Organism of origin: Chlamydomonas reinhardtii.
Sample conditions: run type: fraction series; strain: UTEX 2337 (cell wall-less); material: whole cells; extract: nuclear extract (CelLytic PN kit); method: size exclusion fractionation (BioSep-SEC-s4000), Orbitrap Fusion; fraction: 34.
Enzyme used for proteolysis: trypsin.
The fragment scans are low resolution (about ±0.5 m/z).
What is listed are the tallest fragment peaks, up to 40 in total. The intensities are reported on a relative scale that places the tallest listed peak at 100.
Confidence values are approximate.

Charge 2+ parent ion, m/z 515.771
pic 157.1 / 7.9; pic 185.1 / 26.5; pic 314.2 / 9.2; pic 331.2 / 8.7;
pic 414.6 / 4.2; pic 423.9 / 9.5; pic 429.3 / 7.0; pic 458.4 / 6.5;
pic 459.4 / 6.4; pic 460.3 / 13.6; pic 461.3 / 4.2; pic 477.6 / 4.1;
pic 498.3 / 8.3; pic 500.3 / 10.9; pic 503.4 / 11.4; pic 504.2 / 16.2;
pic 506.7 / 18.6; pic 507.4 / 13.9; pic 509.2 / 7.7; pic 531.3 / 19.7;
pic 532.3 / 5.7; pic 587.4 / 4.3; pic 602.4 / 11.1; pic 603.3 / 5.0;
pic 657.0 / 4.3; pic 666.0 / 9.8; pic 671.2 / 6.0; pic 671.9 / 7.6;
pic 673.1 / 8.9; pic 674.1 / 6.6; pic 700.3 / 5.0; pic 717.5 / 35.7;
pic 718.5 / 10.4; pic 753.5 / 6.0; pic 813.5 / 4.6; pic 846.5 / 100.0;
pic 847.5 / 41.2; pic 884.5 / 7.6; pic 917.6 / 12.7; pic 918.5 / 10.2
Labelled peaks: 331.2 [y3 +LAK] | 460.3 [y4 +E] | 531.3 [y5 +A] | 602.4 [y6 +A] | 717.5 [y7 +D] | 846.5 [y8 +E] | 423.9 [y8++] | 917.6 [y9 +A] | 185.1 [b2 +LA] | 314.2 [b3 +E] | 429.3 [b4 +D] | 500.3 [b5 +A] | 700.3 [b7 +AE] | 813.5 [b8 +L] | 884.5 [b9 +A] | 157.1 [a2] | 506.7 [precursor-H2O++] | 461.3 [y4 iso1] | 532.3 [y5 iso1] | 603.3 [y6 iso1] | 718.5 [y7 iso1] | 847.5 [y8 iso1]
Best match: LAEDAAELAK (99%)
PTMs: none
Elemental formula: C44H75N11O17
Theoretical neutral mass: 1029.5342 Da
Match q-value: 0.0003
Taxon: Chlamydomonas reinhardtii
Order taken from the database: none